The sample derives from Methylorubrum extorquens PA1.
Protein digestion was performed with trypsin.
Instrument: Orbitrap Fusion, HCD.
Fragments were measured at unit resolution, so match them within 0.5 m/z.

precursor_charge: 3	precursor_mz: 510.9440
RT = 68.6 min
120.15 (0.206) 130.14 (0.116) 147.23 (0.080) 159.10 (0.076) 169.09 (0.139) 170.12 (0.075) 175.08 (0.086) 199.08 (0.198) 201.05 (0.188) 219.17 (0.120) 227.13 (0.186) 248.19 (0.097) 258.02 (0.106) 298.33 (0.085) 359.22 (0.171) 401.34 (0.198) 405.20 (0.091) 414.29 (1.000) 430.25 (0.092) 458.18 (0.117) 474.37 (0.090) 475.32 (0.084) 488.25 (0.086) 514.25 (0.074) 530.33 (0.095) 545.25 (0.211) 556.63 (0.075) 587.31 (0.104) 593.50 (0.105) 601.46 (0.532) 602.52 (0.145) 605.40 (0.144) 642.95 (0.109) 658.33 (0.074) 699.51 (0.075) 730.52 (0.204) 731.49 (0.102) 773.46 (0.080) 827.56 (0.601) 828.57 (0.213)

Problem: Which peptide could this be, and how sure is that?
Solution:
* VFTGEAVPEAELLR	0.99

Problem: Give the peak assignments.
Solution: 175.08 y1, 401.34 y3, 530.33 y4, 601.46 y5, 730.52 y6, 827.56 y7, 414.29 y7^2+, 642.95 y12^2+, 405.20 b4, 605.40 b6, 587.31 b6-H2O, 219.17 a2, 120.15 immonium F, 602.52 y5 M+1, 731.49 y6 M+1, 828.57 y7 M+1

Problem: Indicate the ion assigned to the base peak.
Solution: What appears at m/z 414.29 is y7^2+, namely the last 7 residues (PEAELLR), charge 2+.